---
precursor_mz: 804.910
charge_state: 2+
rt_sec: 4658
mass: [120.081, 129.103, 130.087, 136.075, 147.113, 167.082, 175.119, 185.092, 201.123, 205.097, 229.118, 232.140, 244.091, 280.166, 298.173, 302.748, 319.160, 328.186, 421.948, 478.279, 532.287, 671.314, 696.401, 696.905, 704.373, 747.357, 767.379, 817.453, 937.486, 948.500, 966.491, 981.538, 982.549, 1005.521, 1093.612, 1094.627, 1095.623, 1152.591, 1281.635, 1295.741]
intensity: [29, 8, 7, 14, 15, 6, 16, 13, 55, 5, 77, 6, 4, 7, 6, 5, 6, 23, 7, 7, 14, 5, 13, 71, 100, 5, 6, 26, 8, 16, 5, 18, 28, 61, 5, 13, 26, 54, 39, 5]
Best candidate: DLVEFGMIPEFVGR
How sure: 99%
Mods: none | Elemental formula: C74H113N17O21S | Calculated monoisotopic mass: 1607.8018 Da | Intensity explained: 62% | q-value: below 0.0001 | Source protein: Caseinolytic protease chaperone subunit, isoform C (ClpX, A0A0B4LID7) | Residues: 521-534
Fragment ions:
* 175.119 = y1
* 232.140 = y2
* 478.279 = y4
* 704.373 = y6
* 817.453 = y7
* 948.500 = y8
* 1005.521 = y9
* 1152.591 = y10
* 1281.635 = y11
* 229.118 = b2
* 328.186 = b3
* 201.123 = a2
* 205.097 = internal-FG
* 120.081 = immonium F

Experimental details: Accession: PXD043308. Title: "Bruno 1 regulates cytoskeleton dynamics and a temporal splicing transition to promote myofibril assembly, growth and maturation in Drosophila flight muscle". The sample was prepared from Drosophila melanogaster. Sample details: material: flight muscle. The protein sample was treated with trypsin for digestion. Setup: Q Exactive HF, HCD.